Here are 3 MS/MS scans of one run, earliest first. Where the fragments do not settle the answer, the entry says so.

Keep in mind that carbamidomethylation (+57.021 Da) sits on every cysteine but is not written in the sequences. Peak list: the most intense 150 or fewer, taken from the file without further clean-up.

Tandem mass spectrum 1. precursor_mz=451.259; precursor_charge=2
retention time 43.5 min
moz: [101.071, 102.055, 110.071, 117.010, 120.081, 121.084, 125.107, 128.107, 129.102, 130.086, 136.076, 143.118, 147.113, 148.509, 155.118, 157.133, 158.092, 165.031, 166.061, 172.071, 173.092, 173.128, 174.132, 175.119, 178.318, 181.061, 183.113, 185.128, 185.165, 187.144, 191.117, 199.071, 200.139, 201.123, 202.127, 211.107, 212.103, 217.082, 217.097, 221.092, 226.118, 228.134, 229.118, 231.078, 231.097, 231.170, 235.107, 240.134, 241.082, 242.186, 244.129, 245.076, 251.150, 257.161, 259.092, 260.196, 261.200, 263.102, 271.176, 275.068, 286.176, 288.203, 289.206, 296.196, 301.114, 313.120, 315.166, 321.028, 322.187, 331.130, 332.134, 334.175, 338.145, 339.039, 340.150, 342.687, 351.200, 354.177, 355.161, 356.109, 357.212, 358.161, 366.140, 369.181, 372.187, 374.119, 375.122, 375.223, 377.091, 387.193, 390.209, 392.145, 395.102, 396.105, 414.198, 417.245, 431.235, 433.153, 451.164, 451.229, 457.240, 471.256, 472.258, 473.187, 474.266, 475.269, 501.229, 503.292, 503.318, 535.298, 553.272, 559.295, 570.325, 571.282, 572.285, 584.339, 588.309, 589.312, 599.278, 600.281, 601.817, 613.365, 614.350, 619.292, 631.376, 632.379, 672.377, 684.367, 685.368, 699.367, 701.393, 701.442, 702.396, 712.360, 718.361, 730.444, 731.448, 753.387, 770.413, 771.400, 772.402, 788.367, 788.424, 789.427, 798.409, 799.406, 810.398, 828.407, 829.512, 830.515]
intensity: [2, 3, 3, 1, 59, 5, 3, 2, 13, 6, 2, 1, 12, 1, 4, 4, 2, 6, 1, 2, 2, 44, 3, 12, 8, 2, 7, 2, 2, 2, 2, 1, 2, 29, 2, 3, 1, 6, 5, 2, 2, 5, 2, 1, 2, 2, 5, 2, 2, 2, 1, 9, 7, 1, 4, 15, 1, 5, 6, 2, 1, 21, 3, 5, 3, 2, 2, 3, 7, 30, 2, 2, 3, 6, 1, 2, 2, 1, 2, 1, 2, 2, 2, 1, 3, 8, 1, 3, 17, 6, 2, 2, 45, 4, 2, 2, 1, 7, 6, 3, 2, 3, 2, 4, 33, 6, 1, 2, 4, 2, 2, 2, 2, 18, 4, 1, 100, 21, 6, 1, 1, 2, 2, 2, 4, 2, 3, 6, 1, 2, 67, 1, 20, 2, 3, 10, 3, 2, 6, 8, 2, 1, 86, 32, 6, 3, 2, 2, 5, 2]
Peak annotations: none made
Interpretation: unassigned
Observed mass: 900.503 Da
A peptide near this m/z would explain some peaks: FDEEVVQKDIK [z=3] - y1 147.113, y2 260.196, b2 263.102, y3 375.223, b3 392.145, y4 503.318, y5 631.376, y6 730.444, y7 829.512

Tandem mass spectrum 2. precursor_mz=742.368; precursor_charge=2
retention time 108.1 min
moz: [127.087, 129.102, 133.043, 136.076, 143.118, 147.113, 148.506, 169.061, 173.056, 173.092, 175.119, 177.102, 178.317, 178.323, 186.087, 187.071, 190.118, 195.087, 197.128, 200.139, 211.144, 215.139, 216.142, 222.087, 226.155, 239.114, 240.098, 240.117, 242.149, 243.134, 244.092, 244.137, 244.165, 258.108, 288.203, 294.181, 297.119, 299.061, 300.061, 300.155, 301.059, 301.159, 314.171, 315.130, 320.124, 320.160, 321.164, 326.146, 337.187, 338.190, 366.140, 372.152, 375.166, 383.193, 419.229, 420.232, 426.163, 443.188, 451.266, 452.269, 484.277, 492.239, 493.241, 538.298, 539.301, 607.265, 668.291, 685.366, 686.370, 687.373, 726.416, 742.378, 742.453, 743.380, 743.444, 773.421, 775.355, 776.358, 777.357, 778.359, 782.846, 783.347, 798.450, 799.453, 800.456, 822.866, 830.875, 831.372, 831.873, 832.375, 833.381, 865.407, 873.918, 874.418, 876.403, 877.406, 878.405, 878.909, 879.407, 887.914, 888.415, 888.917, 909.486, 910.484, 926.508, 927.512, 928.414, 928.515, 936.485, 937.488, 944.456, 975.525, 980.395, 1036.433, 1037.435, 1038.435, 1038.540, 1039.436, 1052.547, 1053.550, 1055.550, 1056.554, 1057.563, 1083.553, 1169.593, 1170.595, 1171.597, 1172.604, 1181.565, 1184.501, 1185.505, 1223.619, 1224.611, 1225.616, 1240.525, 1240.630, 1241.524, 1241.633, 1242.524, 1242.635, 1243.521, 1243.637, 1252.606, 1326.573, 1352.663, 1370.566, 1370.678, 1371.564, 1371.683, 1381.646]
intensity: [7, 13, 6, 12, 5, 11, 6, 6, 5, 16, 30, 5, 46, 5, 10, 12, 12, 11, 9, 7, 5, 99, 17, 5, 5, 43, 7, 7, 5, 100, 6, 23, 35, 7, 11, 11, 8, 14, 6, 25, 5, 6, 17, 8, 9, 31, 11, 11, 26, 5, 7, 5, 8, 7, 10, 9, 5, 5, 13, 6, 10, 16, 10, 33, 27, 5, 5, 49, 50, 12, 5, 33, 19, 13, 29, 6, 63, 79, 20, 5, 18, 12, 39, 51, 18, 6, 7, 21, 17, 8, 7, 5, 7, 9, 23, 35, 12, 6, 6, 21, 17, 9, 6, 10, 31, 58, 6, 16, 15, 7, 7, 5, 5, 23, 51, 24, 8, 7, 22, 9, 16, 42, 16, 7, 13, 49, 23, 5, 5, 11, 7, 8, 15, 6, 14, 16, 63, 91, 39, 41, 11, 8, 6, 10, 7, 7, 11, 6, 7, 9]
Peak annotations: none made
Interpretation: no reliable match
Observed mass: 1482.721 Da
A peptide near this m/z would explain some peaks: IEGFCTPADWMR [z=2] - y1 175.119, b2 243.134, b3 300.155, y3 492.239, y4 607.265, y6 775.355, y7 876.403, y8 1036.433, y10 1240.525

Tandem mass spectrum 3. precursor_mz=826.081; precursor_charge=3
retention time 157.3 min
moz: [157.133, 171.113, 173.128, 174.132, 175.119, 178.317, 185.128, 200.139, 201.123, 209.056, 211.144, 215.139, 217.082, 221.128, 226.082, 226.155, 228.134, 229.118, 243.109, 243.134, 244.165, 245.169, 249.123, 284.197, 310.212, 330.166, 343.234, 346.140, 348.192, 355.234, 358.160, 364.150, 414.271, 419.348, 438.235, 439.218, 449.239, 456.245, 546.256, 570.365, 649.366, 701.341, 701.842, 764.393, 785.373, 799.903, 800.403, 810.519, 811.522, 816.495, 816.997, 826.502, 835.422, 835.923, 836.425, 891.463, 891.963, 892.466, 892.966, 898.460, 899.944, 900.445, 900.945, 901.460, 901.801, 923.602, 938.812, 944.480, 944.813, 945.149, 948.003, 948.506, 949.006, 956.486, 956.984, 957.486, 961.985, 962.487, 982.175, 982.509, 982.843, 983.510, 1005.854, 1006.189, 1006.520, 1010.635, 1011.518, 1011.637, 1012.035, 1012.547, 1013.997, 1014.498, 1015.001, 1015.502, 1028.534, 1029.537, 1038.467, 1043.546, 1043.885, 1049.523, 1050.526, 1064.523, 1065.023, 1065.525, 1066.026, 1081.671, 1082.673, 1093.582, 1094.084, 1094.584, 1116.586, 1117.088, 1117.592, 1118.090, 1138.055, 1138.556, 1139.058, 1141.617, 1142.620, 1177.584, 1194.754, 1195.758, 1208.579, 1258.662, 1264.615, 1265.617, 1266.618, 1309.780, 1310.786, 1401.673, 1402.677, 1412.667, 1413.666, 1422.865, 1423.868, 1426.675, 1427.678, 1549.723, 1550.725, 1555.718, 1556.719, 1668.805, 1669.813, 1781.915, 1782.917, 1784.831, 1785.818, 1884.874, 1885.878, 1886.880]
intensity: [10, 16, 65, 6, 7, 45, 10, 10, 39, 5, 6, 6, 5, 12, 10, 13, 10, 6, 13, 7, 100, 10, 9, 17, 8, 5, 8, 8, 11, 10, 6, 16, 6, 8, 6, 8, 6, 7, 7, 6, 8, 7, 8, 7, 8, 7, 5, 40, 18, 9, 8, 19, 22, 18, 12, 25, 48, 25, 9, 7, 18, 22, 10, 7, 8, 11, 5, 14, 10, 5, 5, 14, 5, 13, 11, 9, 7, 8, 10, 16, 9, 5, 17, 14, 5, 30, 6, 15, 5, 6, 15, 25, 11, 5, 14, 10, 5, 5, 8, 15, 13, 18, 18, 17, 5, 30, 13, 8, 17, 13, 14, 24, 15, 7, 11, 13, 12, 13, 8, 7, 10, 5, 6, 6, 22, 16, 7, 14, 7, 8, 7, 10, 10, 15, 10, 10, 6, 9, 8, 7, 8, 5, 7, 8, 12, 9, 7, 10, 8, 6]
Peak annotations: none made
Interpretation: not identified
Observed mass: 2475.221 Da

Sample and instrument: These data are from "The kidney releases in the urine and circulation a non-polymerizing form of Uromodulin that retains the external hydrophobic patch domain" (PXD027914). The study asks whether a non-polymerizing form of uromodulin that keeps the external hydrophobic patch (THP+EHP) exists in urine and serum. Uromodulin was immunoprecipitated from human urine (after removing polymerizing THP) or from serum and digested with trypsin or chymotrypsin to map its C terminus by LC-MS/MS with different fragmentation modes. Sample conditions: organism: Homo sapiens; method: Orbitrap Fusion Lumos, trypsin digest, EThcD. Enzymatic digestion was performed using trypsin. How were the ions fragmented? By HCD.